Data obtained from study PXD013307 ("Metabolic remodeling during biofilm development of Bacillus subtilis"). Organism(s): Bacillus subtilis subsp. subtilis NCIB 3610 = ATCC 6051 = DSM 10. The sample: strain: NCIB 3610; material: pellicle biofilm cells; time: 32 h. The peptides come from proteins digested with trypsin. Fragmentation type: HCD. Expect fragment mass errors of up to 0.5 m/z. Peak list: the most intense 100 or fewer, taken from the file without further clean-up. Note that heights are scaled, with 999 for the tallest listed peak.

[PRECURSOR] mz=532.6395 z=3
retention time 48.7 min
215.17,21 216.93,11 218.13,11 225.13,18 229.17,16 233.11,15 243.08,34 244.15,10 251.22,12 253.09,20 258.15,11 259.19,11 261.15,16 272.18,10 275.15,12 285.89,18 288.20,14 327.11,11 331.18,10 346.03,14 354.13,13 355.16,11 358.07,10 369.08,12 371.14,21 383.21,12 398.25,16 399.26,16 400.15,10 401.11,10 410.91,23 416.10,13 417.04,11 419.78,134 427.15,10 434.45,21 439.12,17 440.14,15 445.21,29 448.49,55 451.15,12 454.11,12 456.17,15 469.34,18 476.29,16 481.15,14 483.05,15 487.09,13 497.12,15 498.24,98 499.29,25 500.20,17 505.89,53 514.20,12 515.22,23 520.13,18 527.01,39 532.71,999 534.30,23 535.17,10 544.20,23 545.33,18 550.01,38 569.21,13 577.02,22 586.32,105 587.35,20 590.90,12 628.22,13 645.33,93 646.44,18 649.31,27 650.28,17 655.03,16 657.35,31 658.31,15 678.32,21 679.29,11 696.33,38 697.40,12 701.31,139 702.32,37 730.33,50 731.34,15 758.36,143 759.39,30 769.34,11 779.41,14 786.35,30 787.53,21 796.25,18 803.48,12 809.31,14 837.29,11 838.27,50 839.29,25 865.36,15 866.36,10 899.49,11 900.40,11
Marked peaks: 288.20 y2 +IR, 416.10 y3 +Q, 586.32 y5 +GI, 701.31 y6 +D, 838.27 y7 +H, 419.78 y7++, 476.29 y8++ +L, 550.01 y9++ +F, 383.21 b3 +RLL, 498.24 b4 +D, 645.33 b5 +F, 758.36 b6 +L, 448.49 b7++ +H, 505.89 b8++ +D, 590.90 b10++ +GI, 253.09 b2-NH3, 499.29 b4 isotope, 587.35 y5 isotope, 646.44 b5 isotope, 759.39 b6 isotope, 839.29 y7 isotope
Interpretation: RLLDFLHDGIQIR (confidence 0.99)
Modified residues: none | Molecular formula: C72H118N22O19 | Precursor error: +1.4 ppm | Share of listed intensity explained: 32% | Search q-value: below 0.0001 | Protein match: Polyketide synthase PksL (pksL, Q05470) | Protein positions: 909-921 | Organism: Bacillus subtilis | Precursor neutral mass: 1594.897 Da | Order not fixed by the main ion series: R1-L3, G9-I10, I12-R13